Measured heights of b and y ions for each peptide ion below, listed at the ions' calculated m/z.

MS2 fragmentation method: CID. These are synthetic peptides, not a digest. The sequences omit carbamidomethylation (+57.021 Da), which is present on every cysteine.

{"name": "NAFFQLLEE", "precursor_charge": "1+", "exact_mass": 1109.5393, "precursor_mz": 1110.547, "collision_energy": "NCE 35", "mass_to_charge": [333.156, 390.187, 480.224, 503.271, 608.283, 631.330, 721.367, 778.398, 834.451, 925.467, 963.493, 996.504], "I": [3, 1, 3, 3, 9, 14, 51, 15, 75, 9, 100, 1], "assignment": ["b_3", "y_3", "b_4", "y_4", "b_5", "y_5", "b_6", "y_6", "b_7", "y_7", "b_8", "y_8"]}

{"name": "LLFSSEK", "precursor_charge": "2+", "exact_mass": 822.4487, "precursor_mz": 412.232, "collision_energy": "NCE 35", "mass_to_charge": [147.113, 225.613, 227.175, 276.155, 299.148, 355.690, 363.187, 374.244, 450.219, 461.276, 548.308, 597.288, 677.350, 710.372], "I": [1, 1, 34, 1, 1, 1, 1, 3, 6, 1, 1, 100, 1, 5], "assignment": ["y_1", "y_4 2+", "b_2", "y_2", "y_5 2+", "y_6 2+", "y_3", "b_3", "y_4", "b_4", "b_5", "y_5", "b_6", "y_6"]}

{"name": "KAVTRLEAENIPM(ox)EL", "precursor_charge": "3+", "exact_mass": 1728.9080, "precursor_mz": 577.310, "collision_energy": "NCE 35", "mass_to_charge": [200.139, 261.145, 299.208, 335.224, 399.745, 400.255, 408.180, 435.264, 499.785, 505.233, 556.357, 556.807, 613.349, 618.317, 661.875, 669.441, 716.361, 732.360, 735.393, 798.483, 799.914, 861.402, 869.520, 932.439, 998.563, 1061.482, 1112.606, 1174.566, 1225.690, 1322.743], "I": [1, 2, 1, 1, 1, 1, 1, 1, 2, 51, 9, 6, 100, 1, 4, 1, 1, 1, 38, 1, 52, 1, 1, 1, 1, 1, 1, 1, 1, 1], "assignment": ["b_2", "y_2", "b_3", "b_6 2+", "b_7 2+", "b_4", "y_3", "b_8 2+", "b_9 2+", "y_4", "b_5", "b_10 2+", "b_11 2+", "y_5", "b_12 2+", "b_6", "y_12 2+", "y_6", "b_13 2+", "b_7", "b_14 2+", "y_7", "b_8", "y_8", "b_9", "y_9", "b_10", "y_10", "b_11", "b_12"]}

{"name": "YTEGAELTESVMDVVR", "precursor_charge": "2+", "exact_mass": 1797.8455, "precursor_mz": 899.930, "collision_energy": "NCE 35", "mass_to_charge": [265.118, 274.187, 373.256, 394.161, 451.182, 488.283, 518.261, 522.219, 619.323, 639.324, 651.262, 703.353, 718.392, 764.346, 767.875, 805.424, 818.398, 865.394, 934.466, 994.436, 1035.514, 1081.468, 1148.598, 1180.537, 1277.641, 1311.577, 1348.678, 1405.699, 1426.604, 1525.673, 1534.742, 1624.741, 1635.789], "I": [1, 3, 8, 1, 1, 22, 1, 5, 41, 1, 10, 1, 23, 18, 18, 54, 5, 10, 53, 14, 100, 6, 58, 6, 47, 7, 8, 20, 7, 5, 5, 7, 1], "assignment": ["b_2", "y_2", "y_3", "b_3", "b_4", "y_4", "y_9 2+", "b_5", "y_5", "y_11 2+", "b_6", "y_13 2+", "y_6", "b_7", "y_14 2+", "y_7", "y_15 2+", "b_8", "y_8", "b_9", "y_9", "b_10", "y_10", "b_11", "y_11", "b_12", "y_12", "y_13", "b_13", "b_14", "y_14", "b_15", "y_15"]}

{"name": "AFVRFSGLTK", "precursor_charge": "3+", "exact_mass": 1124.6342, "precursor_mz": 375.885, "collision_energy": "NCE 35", "mass_to_charge": [147.113, 181.126, 209.637, 219.113, 237.645, 248.160, 253.153, 311.179, 318.181, 326.687, 354.695, 361.245, 383.206, 404.737, 418.266, 439.748, 454.272, 474.282, 490.272, 505.298, 527.806, 621.351, 652.366, 708.383, 765.404, 878.488], "I": [1, 1, 1, 12, 1, 1, 1, 1, 1, 1, 3, 1, 1, 5, 2, 1, 100, 1, 1, 1, 12, 1, 1, 1, 1, 1], "assignment": ["y_1", "y_3 2+", "y_4 2+", "b_2", "b_4 2+", "y_2", "y_5 2+", "b_5 2+", "b_3", "y_6 2+", "b_6 2+", "y_3", "b_7 2+", "y_7 2+", "y_4", "b_8 2+", "y_8 2+", "b_4", "b_9 2+", "y_5", "y_9 2+", "b_5", "y_6", "b_6", "b_7", "b_8"]}

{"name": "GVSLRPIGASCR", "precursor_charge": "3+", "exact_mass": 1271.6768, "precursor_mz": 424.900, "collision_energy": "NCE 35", "mass_to_charge": [157.097, 168.078, 175.119, 211.594, 244.129, 247.113, 257.161, 275.624, 305.687, 332.166, 335.150, 357.213, 362.229, 380.692, 390.740, 422.182, 458.743, 493.219, 513.314, 515.285, 550.240, 558.801, 610.367, 663.324, 723.451, 760.377, 780.473], "I": [13, 1, 2, 1, 2, 1, 1, 1, 1, 1, 1, 2, 2, 4, 2, 1, 10, 1, 2, 8, 6, 100, 1, 1, 1, 1, 1], "assignment": ["b_2", "y_2 2+", "y_1", "y_3 2+", "b_3", "y_4 2+", "b_5 2+", "y_5 2+", "b_6 2+", "y_6 2+", "y_2", "b_4", "b_7 2+", "y_7 2+", "b_8 2+", "y_3", "y_8 2+", "y_4", "b_5", "y_9 2+", "y_5", "y_10 2+", "b_6", "y_6", "b_7", "y_7", "b_8"]}